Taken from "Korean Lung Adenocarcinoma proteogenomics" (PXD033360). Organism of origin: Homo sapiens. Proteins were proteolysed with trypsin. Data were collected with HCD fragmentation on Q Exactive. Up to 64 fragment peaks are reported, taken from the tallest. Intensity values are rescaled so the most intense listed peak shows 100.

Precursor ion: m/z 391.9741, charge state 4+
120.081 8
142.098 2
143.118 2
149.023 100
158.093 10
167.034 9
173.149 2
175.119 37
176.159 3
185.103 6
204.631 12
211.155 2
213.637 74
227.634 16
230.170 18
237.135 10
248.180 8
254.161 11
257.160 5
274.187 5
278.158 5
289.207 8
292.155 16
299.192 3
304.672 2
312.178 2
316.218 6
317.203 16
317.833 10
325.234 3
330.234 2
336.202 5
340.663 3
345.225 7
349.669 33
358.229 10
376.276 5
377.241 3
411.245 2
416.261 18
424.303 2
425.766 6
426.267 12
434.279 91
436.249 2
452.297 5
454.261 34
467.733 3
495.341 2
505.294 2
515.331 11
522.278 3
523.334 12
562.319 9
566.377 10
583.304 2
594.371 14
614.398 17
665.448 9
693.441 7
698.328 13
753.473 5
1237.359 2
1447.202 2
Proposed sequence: [+229.1629]-SHEDPRVVAAVR (99%)
PTMs: a TMT 6/10/11-plex tag on the N-terminus
Molecular formula: C64[13C]4H114N21[15N]O20
Precursor mass error: -0.7 ppm
Intensity explained: 58%
Bonds covered: 10 of 11
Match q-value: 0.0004
Measured neutral mass: 1563.867 Da
Order taken from the database: P5-R6
Interpreted peaks: y1-NH3 (158.093) | y1 (175.119) | b2++ (227.634) | cleaved tag (230.170) | internal PR (254.161) | y2-NH3 (257.160) | y2 (274.187) | a1 (289.207) | b3++ (292.155) | y6-NH3++ (299.192) | b1 (317.203) | b6+++ (317.833) | b4-H2O++ (340.663) | y3 (345.225) | b4++ (349.669) | y7-NH3++ (377.241) | y4 (416.261) | y8-NH3++ (425.766) | a2 (426.267) | y8++ (434.279) | b2-H2O (436.249) | internal PRVV (452.297) | b2 (454.261) | b6-NH3++ (467.733) | y5 (515.331) | internal PRVVA (523.334) | b3 (583.304) | internal PRVVAA (594.371) | y6 (614.398) | b4 (698.328) | y7-NH3 (753.473)